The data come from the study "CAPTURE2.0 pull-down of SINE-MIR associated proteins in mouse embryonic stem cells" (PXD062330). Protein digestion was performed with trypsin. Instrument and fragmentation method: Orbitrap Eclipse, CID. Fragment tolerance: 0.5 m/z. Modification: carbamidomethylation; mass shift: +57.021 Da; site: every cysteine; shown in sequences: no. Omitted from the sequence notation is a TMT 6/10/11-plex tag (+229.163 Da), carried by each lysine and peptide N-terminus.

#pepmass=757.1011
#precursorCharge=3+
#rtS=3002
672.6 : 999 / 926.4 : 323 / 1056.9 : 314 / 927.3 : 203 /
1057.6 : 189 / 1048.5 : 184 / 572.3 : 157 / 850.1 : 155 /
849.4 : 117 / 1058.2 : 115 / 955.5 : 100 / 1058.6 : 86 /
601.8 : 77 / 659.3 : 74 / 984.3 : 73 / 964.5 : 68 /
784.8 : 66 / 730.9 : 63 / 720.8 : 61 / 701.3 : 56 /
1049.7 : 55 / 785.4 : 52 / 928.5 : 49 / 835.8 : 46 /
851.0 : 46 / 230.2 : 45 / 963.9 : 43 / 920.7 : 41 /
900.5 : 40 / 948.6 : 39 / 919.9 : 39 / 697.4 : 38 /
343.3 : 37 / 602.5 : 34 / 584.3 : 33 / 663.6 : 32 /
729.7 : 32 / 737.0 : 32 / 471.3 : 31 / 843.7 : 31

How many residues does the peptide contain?
16 amino acid residues.

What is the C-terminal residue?
R = arginine.

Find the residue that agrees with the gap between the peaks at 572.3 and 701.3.
Gap: 129.0 | Match: glutamate (E) | Residue mass: 129.0

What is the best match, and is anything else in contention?
IQLINDGVKEEPTAQR (99%)

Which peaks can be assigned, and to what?
y5 = 572.3 | y6 = 701.3 | y10++ = 672.6 | y13++ = 843.7 | y15++ = 963.9 | b1 = 343.3 | b2 = 471.3 | b3 = 584.3 | b4 = 697.4 | b6 = 926.4 | b10++ = 784.8 | b11++ = 849.4 | b13++ = 948.6 | b14++ = 984.3 | b15++ = 1048.5 | b6 isotope = 927.3

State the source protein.
Proliferation marker protein Ki-67 (Mki67, E9PVX6), residues 2667 to 2682.